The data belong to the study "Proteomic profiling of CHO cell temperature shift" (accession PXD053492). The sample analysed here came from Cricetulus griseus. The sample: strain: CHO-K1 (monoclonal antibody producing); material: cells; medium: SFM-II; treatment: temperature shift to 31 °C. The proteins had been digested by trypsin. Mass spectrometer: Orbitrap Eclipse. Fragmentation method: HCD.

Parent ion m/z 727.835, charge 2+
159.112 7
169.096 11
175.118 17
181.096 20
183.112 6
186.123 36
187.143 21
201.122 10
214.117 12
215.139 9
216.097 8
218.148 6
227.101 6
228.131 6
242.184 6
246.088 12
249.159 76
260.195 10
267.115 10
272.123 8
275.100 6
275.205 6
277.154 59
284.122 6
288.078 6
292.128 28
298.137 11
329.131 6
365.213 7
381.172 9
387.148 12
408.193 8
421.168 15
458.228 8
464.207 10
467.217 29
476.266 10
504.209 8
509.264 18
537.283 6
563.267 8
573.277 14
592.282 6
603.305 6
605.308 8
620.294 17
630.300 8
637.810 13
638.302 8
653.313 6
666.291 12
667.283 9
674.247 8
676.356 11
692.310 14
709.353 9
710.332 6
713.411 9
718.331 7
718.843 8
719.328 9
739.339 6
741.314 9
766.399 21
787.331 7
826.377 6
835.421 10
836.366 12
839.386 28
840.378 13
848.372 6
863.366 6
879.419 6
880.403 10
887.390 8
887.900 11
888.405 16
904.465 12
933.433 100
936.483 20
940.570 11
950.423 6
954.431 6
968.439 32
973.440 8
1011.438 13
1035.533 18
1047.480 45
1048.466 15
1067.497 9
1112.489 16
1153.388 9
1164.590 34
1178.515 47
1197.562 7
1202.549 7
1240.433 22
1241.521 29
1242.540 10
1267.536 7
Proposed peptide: LYMNPC(+57.02)AESELK 99%
Chemical formula: C62H99N15O21S2
Theoretical neutral mass: 1453.6581 Da
Share of listed intensity explained: 31%
Precursor neutral mass: 1453.655 Da
Residues whose order the peaks leave open: L1-Y2, S9-E10, L11-K12
Fragment ions: 242.18 y2-H2O, 249.16 a2, 260.20 y2, 277.15 b2, 408.19 b3, 467.22 y8++, 476.27 y4, 605.31 y5, 676.36 y6, 718.84 precursor-H2O++, 719.33 precursor-NH3++, 836.37 y7, 933.43 y8, 1047.48 y9, 1178.52 y10
Probable co-eluting peptide: VGDDVEFEVSSDR (2+), giving 175.12 y1, 272.12 b3, 387.15 b4, 464.21 y4, 839.39 y7, 1067.50 y9